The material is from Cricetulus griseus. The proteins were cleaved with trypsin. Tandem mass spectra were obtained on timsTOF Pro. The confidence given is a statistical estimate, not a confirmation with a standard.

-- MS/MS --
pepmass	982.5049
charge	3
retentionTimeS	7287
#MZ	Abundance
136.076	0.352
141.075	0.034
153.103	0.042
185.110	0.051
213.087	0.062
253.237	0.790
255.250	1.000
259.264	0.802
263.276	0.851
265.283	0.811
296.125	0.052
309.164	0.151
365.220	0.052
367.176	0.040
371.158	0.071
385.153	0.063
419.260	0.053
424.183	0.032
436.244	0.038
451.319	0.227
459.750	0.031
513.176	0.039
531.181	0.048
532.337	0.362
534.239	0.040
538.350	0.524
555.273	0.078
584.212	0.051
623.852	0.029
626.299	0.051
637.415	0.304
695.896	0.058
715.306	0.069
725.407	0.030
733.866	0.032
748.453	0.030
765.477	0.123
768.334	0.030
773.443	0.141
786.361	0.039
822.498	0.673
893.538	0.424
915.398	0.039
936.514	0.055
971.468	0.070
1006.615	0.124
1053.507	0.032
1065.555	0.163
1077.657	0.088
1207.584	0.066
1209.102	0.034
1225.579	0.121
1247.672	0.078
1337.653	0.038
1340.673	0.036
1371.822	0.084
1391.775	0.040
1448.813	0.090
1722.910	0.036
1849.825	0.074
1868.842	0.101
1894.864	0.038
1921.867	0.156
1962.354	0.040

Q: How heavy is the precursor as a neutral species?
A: Using (m/z − 1.00728) × 3, the mass is 2944.493 Da.

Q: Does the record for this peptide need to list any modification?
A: Yes, record a TMTpro tag on the N-terminus, carbamidomethylation on C8, carbamidomethylation on C10 and a TMTpro tag on K22.

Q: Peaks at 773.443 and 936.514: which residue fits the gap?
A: The observed gap, 163.071, agrees with the residue mass of tyrosine (Y), 163.063.

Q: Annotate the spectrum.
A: Y immonium at 136.076; int(GPDT) at 371.158; b1 at 419.260; y1 at 451.319; b2 at 532.337; y2 at 538.350; y3 at 637.415; y11^2 at 695.896; y4-17 at 748.453; y4 at 765.477; b5 at 773.443; y5 at 822.498; y6 at 893.538; b6 at 936.514; y7 at 1006.615; b7 at 1065.555; y8 at 1077.657; y20^2 at 1207.584; b8 at 1225.579; b14 at 1868.842; b15-18 at 1921.867

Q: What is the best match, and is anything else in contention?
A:
  [TMTpro]-NLPGSYEC[Carbamidomethyl]IC[Carbamidomethyl]GPDTALAGQVSK[TMTpro] (almost certain)